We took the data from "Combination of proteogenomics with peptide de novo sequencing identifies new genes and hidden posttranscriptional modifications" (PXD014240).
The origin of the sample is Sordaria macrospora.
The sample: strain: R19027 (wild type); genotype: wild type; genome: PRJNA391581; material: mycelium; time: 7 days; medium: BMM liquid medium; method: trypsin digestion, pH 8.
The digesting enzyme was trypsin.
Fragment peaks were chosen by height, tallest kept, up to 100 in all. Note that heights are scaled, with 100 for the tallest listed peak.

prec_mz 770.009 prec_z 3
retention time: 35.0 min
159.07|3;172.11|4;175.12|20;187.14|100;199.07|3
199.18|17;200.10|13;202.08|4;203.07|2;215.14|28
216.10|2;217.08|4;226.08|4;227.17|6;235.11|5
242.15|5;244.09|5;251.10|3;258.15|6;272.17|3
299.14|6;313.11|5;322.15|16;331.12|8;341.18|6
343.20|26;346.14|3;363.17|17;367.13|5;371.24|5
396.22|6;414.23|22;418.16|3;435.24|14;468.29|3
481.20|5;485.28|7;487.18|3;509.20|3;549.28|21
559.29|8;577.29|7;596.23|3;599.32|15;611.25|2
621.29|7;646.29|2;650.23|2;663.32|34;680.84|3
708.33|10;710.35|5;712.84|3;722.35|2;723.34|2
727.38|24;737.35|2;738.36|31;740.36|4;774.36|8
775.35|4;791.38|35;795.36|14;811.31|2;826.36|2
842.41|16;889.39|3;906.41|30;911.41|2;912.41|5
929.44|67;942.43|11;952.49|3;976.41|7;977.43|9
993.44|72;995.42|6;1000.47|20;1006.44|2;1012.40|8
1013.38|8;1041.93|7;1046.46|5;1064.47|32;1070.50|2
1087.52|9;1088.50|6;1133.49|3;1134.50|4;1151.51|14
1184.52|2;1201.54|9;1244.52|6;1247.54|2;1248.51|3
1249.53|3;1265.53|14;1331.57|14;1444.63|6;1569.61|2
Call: TIQAYYSSENSASDQNNLM(ox)R - almost certain
Calculated monoisotopic mass: 2307.0074 Da
Share of listed intensity explained: 73%
Backbone bonds with an ion: 15 of 19
Protein: Sialidase domain-containing protein (SMACR_05858, A0A8S8ZM55)
Precursor neutral mass: 2307.005 Da
Residues whose order the peaks leave open: T1-I2, S7-N10
Peak identities: 187.14 a2+, 993.44 y8+, 929.44 y8-CH4SO+, 791.38 y6+, 663.32 y5+, 1064.47 y9+, 906.41 y7+, 215.14 b2+, 343.20 b3+, 727.38 y6-CH4SO+, 414.23 b4+, 549.28 y4+, 1000.47 y9-CH4SO+, 175.12 y1+, 363.17 internal-QAY, 322.15 y2+, 842.41 y7-CH4SO+, 599.32 y5-CH4SO+, 435.24 y3+, 1151.51 y10+, 200.10 internal-QA, 559.29 b5-H2O+, 774.36 y6-NH3+, 331.12 internal-SEN, 976.41 y8-NH3+, 485.28 y4-CH4SO+, 577.29 b5+, 396.22 b4-H2O+, 258.15 y2-CH4SO+, 371.24 y3-CH4SO+, 313.11 internal-SEN-H2O, 235.11 internal-AY, 1046.46 y9-H2O+, 244.09 internal-EN, 242.15 internal-IQ, 217.08 internal-SE, 226.08 internal-EN-H2O, 202.08 internal-NS, 172.11 internal-QA-CO, 1134.50 y10-NH3+, 740.36 b6+, 199.07 internal-SE-H2O, 1133.49 y10-H2O+, 418.16 internal-SSEN, 889.39 y7-NH3+, 251.10 internal-YS, 1248.51 y11-NH3+, 216.10 internal-EN-CO, 646.29 y5-NH3+, 203.07 internal-SD, 722.35 b6-H2O+, 1247.54 y11-H2O+